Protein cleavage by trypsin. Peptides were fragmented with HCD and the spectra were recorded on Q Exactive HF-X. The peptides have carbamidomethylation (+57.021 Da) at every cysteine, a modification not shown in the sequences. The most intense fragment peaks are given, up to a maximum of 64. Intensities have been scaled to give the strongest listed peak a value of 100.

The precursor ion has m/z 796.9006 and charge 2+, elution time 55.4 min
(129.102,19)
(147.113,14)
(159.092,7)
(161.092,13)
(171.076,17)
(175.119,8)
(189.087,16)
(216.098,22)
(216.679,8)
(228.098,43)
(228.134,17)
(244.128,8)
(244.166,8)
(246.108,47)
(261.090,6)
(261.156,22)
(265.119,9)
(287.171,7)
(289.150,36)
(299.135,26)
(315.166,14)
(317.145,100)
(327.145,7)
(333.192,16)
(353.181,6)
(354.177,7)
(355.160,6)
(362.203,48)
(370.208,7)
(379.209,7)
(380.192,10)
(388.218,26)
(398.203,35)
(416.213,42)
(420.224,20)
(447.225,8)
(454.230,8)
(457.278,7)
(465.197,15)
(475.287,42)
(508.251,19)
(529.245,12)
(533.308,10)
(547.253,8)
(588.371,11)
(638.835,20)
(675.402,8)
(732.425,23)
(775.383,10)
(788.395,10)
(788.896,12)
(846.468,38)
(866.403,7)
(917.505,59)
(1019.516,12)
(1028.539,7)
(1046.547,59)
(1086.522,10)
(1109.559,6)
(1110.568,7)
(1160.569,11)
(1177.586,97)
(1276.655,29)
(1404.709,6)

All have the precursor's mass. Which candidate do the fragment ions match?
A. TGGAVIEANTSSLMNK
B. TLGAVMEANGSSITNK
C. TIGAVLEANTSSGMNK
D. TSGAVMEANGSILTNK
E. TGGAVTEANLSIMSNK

Option D. b and y ions matched to peaks: 3 for A, 4 for B, 2 for C, 19 for D and 3 for E.

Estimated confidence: very high, 99%
Annotated peaks: 147.113: y1; 261.156: y2; 362.203: y3; 475.287: y4; 588.371: y5; 675.402: y6; 732.425: y7; 846.468: y8; 917.505: y9; 1046.547: y10; 1177.586: y11; 1276.655: y12; 638.835: y12++; 1404.709: y14; 189.087: b2; 246.108: b3; 317.145: b4; 416.213: b5; 547.253: b6; 129.102: y1-H2O; 244.128: y2-NH3; 457.278: y4-H2O; 1028.539: y10-H2O; 1160.569: y11-NH3; 171.076: b2-H2O; 228.098: b3-H2O; 299.135: b4-H2O; 398.203: b5-H2O; 529.245: b6-H2O; 161.092: a2; 289.150: a4; 388.218: a5; 216.098: int TN; 228.134: int GAV; 261.090: int ME; 315.166: int SGAV